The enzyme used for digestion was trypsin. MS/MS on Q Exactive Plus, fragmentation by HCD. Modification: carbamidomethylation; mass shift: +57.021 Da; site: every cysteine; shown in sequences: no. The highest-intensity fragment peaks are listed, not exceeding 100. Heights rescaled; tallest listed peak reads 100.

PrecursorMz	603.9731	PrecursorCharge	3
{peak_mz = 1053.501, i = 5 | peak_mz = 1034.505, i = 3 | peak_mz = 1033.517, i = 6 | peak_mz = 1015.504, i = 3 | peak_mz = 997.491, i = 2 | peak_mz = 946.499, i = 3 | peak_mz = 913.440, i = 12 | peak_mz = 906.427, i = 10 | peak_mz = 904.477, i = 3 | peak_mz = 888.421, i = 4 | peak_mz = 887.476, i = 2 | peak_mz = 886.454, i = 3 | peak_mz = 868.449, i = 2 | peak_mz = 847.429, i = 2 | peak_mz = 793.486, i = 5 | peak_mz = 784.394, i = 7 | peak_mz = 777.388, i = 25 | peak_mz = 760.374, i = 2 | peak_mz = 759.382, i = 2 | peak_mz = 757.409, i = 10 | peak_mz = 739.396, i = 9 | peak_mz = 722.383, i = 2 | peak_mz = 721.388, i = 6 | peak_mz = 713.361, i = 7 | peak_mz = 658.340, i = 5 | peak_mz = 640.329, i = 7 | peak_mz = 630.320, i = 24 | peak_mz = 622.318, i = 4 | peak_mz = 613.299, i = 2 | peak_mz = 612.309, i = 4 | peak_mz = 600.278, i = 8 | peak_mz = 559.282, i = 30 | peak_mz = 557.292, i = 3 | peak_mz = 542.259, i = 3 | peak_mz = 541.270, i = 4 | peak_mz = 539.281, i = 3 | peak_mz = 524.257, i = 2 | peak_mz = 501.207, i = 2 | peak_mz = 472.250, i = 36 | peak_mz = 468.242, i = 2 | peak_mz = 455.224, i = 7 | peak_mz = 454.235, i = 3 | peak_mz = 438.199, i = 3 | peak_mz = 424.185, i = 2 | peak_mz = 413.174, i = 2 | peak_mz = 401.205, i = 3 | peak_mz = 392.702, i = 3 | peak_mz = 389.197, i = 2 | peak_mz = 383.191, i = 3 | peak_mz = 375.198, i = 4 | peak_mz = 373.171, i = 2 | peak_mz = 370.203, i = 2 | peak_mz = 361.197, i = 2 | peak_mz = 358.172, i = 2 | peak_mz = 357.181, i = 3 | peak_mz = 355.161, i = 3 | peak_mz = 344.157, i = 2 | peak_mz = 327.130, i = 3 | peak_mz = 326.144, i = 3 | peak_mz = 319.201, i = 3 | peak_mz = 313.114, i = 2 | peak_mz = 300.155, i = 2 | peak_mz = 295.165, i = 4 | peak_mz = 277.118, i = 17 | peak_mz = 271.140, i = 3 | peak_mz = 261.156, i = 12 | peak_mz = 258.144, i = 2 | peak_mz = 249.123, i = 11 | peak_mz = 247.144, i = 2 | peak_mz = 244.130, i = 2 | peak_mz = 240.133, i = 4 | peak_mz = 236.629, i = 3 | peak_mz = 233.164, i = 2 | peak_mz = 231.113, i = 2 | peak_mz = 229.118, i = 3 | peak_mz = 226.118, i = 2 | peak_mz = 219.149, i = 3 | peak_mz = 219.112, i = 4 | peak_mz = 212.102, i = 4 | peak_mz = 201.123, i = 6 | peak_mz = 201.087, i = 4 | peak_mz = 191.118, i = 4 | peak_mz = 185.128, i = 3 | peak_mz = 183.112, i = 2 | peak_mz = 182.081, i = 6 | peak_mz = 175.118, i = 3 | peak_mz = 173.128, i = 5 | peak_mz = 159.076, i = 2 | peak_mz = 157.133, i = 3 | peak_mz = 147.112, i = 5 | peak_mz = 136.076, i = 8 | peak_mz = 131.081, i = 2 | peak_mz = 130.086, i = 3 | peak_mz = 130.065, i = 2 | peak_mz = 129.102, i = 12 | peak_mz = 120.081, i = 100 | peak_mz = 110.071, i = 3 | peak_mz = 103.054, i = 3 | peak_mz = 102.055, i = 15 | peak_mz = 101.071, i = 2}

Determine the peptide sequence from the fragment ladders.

The precursor ion at m/z 603.9731 carries charge 3+, so its neutral mass is 1808.897 Da.

y ladder, read from the C-terminal end, beginning with water plus a proton (19.018):
y1 147.112: +128.094 = K
y2 261.156: +114.044 = N
y3 375.198: +114.042 = N
y4 472.250: +97.052 = P
y5 559.282: +87.032 = S
y6 630.320: +71.038 = A
y7 777.388: +147.068 = F
y8 906.427: +129.039 = E
y9 1053.501: +147.074 = F
From the final y ion to the whole peptide (MH+): 756.40 = an unread stretch

Series: b; read from: N-terminus; start: a proton (1.007):
b2 258.144: +257.137 = a gap, perhaps E + K, or R + T
b3 373.171: +115.027 = D
b5 557.292: +184.121 = a gap, perhaps A + L/I
b6 658.340: +101.048 = T
b7 757.409: +99.069 = V
b8 904.477: +147.068 = F
b9 1033.517: +129.040 = E

These steps get as far as [gap 257.137]D[gap 184.121]TVFEFASPNNK, leaving the gaps open.

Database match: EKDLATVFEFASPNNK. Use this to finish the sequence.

- EK: calculated 257.138, observed 257.137
- LA: calculated 184.121, observed 184.121
Whole peptide: calculated 1808.894 Da, measured 1808.897.

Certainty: 99%
Fragment ions: 102.055 (a1+) | 120.081 (immonium F) | 129.102 (y1-H2O+) | 130.086 (y1-NH3+) | 131.081 (y2++) | 147.112 (y1+) | 157.133 (int(LA-CO)) | 159.076 (int(AS)) | 173.128 (int(TV-CO)) | 183.112 (int(TV-H2O)) | 185.128 (int(LA)) | 191.118 (int(FA-CO)) | 201.123 (int(TV)) | 212.102 (int(PN)) | 219.112 (int(FA)) | 219.149 (int(VF-CO)) | 229.118 (int(DL)) | 236.629 (y4++) | 240.133 (b2-H2O+) | 244.130 (y2-NH3+) | 247.144 (int(VF)) | 249.123 (int(FE-CO)) | 258.144 (b2+) | 261.156 (y2+) | 271.140 (y5-H2O++) | 277.118 (int(FE)) | 300.155 (int(DLA)) | 326.144 (int(PNN)) | 355.161 (b3-H2O+) | 358.172 (y3-NH3+) | 370.203 (b7-H2O++) | 373.171 (b3+) | 375.198 (y3+) | 389.197 (y7++) | 401.205 (int(DLAT)) | 413.174 (int(SPNN)) | 424.185 (int(FEF)) | 455.224 (y4-NH3+) | 468.242 (b4-H2O+) | 472.250 (y4+) | 539.281 (b5-H2O+) | 541.270 (y5-H2O+) | 542.259 (y5-NH3+) | 557.292 (b5+) | 559.282 (y5+) | 612.309 (y6-H2O+) | 613.299 (y6-NH3+) | 630.320 (y6+) | 640.329 (b6-H2O+) | 658.340 (b6+) | 739.396 (b7-H2O+) | 757.409 (b7+) | 759.382 (y7-H2O+) | 777.388 (y7+) | 888.421 (y8-H2O+) | 904.477 (b8+) | 906.427 (y8+) | 1015.504 (b9-H2O+) | 1033.517 (b9+) | 1053.501 (y9+)